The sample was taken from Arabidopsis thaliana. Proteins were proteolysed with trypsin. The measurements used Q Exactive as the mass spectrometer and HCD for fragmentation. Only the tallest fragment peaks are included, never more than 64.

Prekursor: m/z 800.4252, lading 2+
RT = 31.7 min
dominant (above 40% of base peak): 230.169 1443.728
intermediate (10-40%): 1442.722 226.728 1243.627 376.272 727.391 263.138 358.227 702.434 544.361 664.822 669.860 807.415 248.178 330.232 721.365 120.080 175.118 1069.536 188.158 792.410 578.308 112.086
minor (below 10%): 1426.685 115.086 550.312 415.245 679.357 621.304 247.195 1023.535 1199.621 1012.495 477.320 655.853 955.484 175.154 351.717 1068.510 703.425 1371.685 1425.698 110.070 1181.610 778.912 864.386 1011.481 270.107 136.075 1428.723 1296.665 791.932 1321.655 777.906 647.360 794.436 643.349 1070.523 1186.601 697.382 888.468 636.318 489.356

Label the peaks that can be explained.
112.086 immonium R-NH3, 120.080 immonium F, 136.075 immonium Y, 230.169 whole tag, 263.138 y2, 330.232 a1, 358.227 b1, 415.245 b2, 550.312 a3, 578.308 b3, 679.357 b4, 807.415 b5, 1068.510 b8, 1181.610 b9

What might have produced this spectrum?
(+229.16)-QGYTQFGGLRPF (confidence 99%)